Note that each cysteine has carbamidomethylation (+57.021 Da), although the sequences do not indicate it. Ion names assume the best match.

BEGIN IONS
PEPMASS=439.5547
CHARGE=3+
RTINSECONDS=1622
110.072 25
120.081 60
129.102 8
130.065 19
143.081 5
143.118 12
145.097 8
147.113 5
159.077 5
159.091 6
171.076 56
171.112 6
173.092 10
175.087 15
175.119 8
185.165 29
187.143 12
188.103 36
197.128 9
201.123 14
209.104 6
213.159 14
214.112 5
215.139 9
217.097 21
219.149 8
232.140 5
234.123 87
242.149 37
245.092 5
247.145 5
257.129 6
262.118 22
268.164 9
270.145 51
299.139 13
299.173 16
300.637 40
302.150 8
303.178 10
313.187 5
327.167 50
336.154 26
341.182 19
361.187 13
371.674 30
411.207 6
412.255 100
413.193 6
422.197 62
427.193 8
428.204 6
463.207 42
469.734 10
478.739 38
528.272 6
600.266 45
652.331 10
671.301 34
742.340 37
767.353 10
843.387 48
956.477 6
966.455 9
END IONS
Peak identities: 110.072 = immonium H, 120.081 = immonium F, 143.081 = internal AA, 145.097 = internal TA-28, 173.092 = internal TA, 175.119 = y1, 185.165 = internal VL-28, 187.143 = internal LT-28, 197.128 = internal LT-18, 209.104 = internal AH, 213.159 = internal VL, 215.139 = internal LT, 219.149 = internal FV-28, 232.140 = y2, 234.123 = a2, 245.092 = b2-17, 247.145 = internal FV, 262.118 = b2, 300.637 = y5(2+), 303.178 = y3, 336.154 = y6(2+), 361.187 = b3, 371.674 = y7(2+), 413.193 = y8-18(2+), 422.197 = y8(2+), 463.207 = y4, 469.734 = y9-18(2+), 478.739 = y9(2+), 528.272 = y10(2+), 600.266 = y5, 671.301 = y6, 742.340 = y7, 843.387 = y8, 956.477 = y9
Assignment: NFVLTAAHCAGR
Certainty: very strong
Mods: only the fixed ones
Formula: C56H89N19O16S
Calculated monoisotopic mass: 1315.6455 Da
Explained intensity: 58%
Precursor neutral mass: 1315.642 Da

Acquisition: The sample was taken from Homo sapiens. Recorded for this sample: material: dermis (de-epithelialized skin); extract: 4 M guanidine hydrochloride (integral ECM fraction). Digested with trypsin. These spectra were measured on Q Exactive.